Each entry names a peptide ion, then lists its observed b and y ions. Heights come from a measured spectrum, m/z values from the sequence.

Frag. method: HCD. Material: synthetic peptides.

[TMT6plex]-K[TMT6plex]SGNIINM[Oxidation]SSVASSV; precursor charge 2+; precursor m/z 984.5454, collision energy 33
205.118 110 y2
292.150 50 y3
363.187 40 y4
587.428 190 b1
593.371 500 b7(2+)
666.889 450 b8(2+)
710.405 450 b9(2+)
753.921 999 b10(2+)
803.455 769 b11(2+)
838.974 829 b12(2+)
845.525 250 b4
882.490 330 b13(2+)
926.006 90 b14(2+)
958.609 310 b5
1071.693 420 b6
1185.736 210 b7
1332.771 40 b8
1419.803 40 b9

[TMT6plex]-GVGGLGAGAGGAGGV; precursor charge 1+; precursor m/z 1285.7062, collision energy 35
118.086 30 y1
232.129 60 y3
287.192 539 b1
386.260 529 b2
417.209 80 y6
443.282 350 b3
500.303 999 b4
545.268 50 y8
613.387 739 b5
670.409 999 b6
673.326 40 y10
741.446 659 b7
798.467 749 b8
869.504 420 b9
926.526 350 b10
983.547 360 b11
1054.584 200 b12
1111.606 110 b13
1168.627 60 b14

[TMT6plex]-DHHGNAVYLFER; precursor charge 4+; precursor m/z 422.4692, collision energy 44
175.119 689 y1
226.119 40 y3(2+)
304.162 140 y2
310.161 210 b3(2+)
338.672 360 b4(2+)
345.197 649 b1
395.693 999 b5(2+)
431.212 330 b6(2+)
451.230 370 y3
480.746 10 b7(2+)
482.256 669 b2
564.314 150 y4
619.315 50 b3
676.336 20 b4
727.377 60 y5
790.379 10 b5

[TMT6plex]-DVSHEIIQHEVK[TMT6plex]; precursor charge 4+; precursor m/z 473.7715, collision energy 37
334.682 310 b4(2+)
345.197 170 b1
371.226 190 y4(2+)
376.276 559 y1
399.203 999 b5(2+)
430.233 40 b9(3+)
435.256 20 y5(2+)
444.266 180 b2
454.596 20 y9(3+)
455.745 549 b6(2+)
473.247 50 b10(3+)
475.344 679 y2
491.798 40 y6(2+)
512.287 190 b7(2+)
531.298 500 b3
548.340 40 y7(2+)
576.317 150 b8(2+)
604.387 400 y3
612.861 50 y8(2+)
644.846 20 b9(2+)
668.357 80 b4
681.391 10 y9(2+)
741.446 120 y4
797.399 80 b5
869.504 20 y5
910.483 40 b6
1023.567 30 b7
1151.626 20 b8

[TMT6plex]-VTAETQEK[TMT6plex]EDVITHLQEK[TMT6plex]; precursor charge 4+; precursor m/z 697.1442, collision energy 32
376.276 400 y1
442.264 400 y5(2+)
505.318 400 y2
633.377 999 y3
680.705 599 b14(3+)
718.400 400 b15(3+)
746.461 599 y4
761.086 200 b16(3+)
795.425 799 b10(2+)
844.959 599 b11(2+)
901.501 599 b12(2+)
952.025 799 b13(2+)